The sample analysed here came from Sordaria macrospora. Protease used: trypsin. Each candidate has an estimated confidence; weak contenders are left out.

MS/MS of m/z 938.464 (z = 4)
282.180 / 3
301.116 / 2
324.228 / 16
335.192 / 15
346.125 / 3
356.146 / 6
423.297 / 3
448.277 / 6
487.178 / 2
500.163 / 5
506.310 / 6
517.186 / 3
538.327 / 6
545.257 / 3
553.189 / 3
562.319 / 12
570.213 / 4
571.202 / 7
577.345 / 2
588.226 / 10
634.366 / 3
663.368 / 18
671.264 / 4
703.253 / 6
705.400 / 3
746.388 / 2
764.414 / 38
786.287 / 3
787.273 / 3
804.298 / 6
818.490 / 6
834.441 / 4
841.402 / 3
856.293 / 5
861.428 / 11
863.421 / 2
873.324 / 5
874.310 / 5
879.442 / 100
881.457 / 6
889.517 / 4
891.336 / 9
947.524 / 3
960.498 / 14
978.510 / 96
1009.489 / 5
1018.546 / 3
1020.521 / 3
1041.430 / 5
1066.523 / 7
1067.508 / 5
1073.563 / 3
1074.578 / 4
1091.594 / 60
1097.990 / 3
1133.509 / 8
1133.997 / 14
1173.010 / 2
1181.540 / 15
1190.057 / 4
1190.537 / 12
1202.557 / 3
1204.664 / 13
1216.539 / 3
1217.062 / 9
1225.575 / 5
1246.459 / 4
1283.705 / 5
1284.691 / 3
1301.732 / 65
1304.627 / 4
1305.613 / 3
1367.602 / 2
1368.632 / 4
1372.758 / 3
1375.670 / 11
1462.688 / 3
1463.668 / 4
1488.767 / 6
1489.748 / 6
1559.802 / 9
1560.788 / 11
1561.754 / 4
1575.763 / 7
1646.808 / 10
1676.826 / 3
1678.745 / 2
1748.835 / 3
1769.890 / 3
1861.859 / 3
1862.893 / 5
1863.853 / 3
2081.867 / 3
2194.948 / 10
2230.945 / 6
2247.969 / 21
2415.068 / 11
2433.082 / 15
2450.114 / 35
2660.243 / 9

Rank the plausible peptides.
* SEEGNADTSPEEWEAQLAHLALAPILVDTTNLTSK	99%

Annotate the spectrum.
282.180: internal LAP
301.116: internal EGN
324.228: internal PIL
335.192: y3
346.125: b3
356.146: internal PEE
423.297: internal PILV
448.277: y4
500.163: b5-NH3
517.186: b5
538.327: internal PILVD
562.319: y5
570.213: b6-H2O
571.202: b6-NH3
588.226: b6
663.368: y6
671.264: internal PEEWE
703.253: b7
764.414: y7
786.287: b8-H2O
787.273: b8-NH3
804.298: b8
861.428: y8-H2O
873.324: b9-H2O
874.310: b9-NH3
879.442: y8
891.336: b9
960.498: y9-H2O
978.510: y9
1041.430: b19++
1074.578: y10-NH3
1091.594: y10
1097.990: b20++
1133.509: b21++
1181.540: b22-NH3++
1246.459: b12
1284.691: y12-NH3
1301.732: y12
1372.758: y13
2081.867: b19
2194.948: b20
2247.969: b21-H2O
2433.082: b23-NH3
2450.114: b23
2660.243: b25

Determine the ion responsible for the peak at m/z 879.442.
It is y8 at m/z 879.442: the last 8 residues (DTTNLTSK), charge 1+.

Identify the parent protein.
DHHA2 domain-containing protein (SMACR_01039, A0A8S8ZWZ5), residues 205 to 239.

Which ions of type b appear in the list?
b3, b5, b6, b7, b8, b9, b12, b19, b20, b21, b23 and b25.